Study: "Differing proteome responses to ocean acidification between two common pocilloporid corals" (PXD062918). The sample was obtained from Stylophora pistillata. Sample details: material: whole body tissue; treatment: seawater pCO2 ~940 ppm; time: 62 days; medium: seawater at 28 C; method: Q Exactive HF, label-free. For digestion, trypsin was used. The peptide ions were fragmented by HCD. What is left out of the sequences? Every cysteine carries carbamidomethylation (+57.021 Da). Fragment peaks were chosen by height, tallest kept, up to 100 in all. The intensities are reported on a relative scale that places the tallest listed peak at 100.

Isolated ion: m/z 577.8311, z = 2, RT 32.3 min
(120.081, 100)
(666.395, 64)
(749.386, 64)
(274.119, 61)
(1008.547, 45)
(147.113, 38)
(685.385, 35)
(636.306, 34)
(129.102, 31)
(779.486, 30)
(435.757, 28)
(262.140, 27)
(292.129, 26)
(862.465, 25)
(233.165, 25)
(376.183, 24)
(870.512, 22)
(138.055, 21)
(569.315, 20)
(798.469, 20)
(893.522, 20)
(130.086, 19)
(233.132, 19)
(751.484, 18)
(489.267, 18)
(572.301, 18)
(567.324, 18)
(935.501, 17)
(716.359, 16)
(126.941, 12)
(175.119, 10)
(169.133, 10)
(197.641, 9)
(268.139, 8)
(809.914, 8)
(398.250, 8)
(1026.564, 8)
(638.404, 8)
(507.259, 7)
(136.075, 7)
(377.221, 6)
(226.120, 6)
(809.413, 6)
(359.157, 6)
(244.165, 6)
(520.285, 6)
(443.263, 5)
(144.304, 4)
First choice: [-17.0265]-QRVSLVLNDK - 0.99
Modifications: cyclisation to pyroglutamate on the N-terminus
Bond coverage: 6 of 9
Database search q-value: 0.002
Source protein: Alpha-adducin (Add1, A0A2B4SGI5)
Location: 44-53
Observed mass: 1153.648 Da
Marked peaks:
129.102	y1-H2O
130.086	y1-NH3
147.113	y1
262.140	y2
268.139	b2
359.157	y3-NH3
376.183	y3
489.267	y4
567.324	b5
569.315	parent-NH3++
666.395	b6
893.522	b8
1008.547	b9